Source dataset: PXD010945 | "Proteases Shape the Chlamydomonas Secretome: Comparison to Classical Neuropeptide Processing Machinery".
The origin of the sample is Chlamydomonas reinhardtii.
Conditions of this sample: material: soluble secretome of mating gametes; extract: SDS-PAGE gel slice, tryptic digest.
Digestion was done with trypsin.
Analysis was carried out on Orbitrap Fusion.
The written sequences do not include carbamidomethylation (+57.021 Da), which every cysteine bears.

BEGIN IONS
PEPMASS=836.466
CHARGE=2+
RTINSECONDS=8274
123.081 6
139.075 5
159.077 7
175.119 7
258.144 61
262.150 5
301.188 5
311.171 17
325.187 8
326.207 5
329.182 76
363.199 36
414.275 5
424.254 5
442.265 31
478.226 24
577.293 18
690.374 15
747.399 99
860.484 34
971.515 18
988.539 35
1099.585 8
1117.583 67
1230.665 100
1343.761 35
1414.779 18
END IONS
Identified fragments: [(159.08, "b2"), (175.12, "y1"), (258.14, "b3"), (262.15, "y2"), (301.19, "a4"), (311.17, "b4-H2O"), (329.18, "b4"), (363.20, "y3"), (424.25, "b5-H2O"), (442.27, "b5"), (478.23, "y4"), (577.29, "y5"), (690.37, "y6"), (747.40, "y7"), (860.48, "y8"), (971.52, "y9-NH3"), (988.54, "y9"), (1099.59, "y10-H2O"), (1117.58, "y10"), (1230.67, "y11"), (1343.76, "y12"), (1414.78, "y13")]
What it could be:
1. SAVAILEQLGLVDTSR (confidence 0.99)
PTMs: none
Formula: C72H126N20O25
Monoisotopic mass: 1670.9203 Da
Share of listed intensity explained: 96%
Bonds covered: 14 of 15
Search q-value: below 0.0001
Protein match: methylenetetrahydrofolate reductase (NADH) (CHLRE_10g433600v5, A0A2K3DA10)
Taxon: Chlamydomonas reinhardtii
Observed mass: 1670.917 Da
Order not shown by the fragments: S1-A2